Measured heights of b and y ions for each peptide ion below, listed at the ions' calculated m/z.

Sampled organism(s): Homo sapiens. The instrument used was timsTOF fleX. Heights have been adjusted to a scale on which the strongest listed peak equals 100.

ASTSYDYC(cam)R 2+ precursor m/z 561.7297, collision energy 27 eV
335.1496 80 = y2
498.2129 21 = y3
613.2399 96 = y4
625.2464 64 = b6
776.3032 73 = y5
863.3352 100 = y6
964.3829 52 = y7
1051.4149 10 = y8

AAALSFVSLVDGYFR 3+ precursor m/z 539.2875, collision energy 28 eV
414.2347 18 = b5
485.2507 37 = y3
542.2722 56 = y4
561.3031 34 = b6
645.3299 60 = y11 2+
657.2991 100 = y5
660.3715 63 = b7
747.4036 33 = b8
756.3675 87 = y6
869.4516 69 = y7
956.4836 18 = y8
1055.5520 41 = y9

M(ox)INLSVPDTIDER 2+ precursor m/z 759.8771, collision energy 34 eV
261.1267 24 = b2
304.1616 44 = y2
375.1697 44 = b3
419.1885 46 = y3
488.2537 63 = b4
532.2725 40 = y4
575.2858 44 = b5
633.3203 31 = y5
674.3542 42 = b6
748.3472 33 = y6
845.4000 100 = y7
886.4339 23 = b8
944.4683 31 = y8
1031.5004 43 = y9
1144.5845 14 = y10
1258.6273 20 = y11

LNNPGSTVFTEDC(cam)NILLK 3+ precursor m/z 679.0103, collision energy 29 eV
373.2809 54 = y3
486.3650 100 = y4
496.2514 77 = b5
553.2816 88 = y9 2+
583.2834 33 = b6
600.4079 33 = y5
626.8157 93 = y10 2+
684.3311 57 = b7
726.8738 88 = y12 2+
760.4386 77 = y6
783.3995 58 = b8
847.4269 66 = y15 2+
875.4655 12 = y7
930.4680 43 = b9
1004.5081 61 = y8
1031.5156 75 = b10
1105.5558 58 = y9
1252.6241 41 = y10
1275.5852 12 = b12
1549.6587 49 = b14

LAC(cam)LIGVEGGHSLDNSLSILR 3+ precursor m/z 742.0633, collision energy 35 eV
345.1591 27 = b3
401.2871 36 = y3
458.2432 32 = b4
488.3191 57 = y4
571.3272 77 = b5
597.8004 41 = b12 2+
601.4032 45 = y5
627.8437 57 = y11 2+
628.3487 63 = b6
656.3544 29 = y12 2+
684.8651 41 = y13 2+
688.4352 84 = y6
727.4171 32 = b7
749.3864 97 = y14 2+
798.9207 47 = y15 2+
802.4781 26 = y7
827.4314 100 = y16 2+
856.4597 34 = b8
883.9734 48 = y17 2+
917.5051 23 = y8
940.5154 84 = y18 2+
1020.5308 45 = y19 2+
1025.5355 6 = b20 2+
1030.5891 33 = y9
1056.0493 50 = y20 2+
1117.6212 15 = y10
1368.7230 16 = y13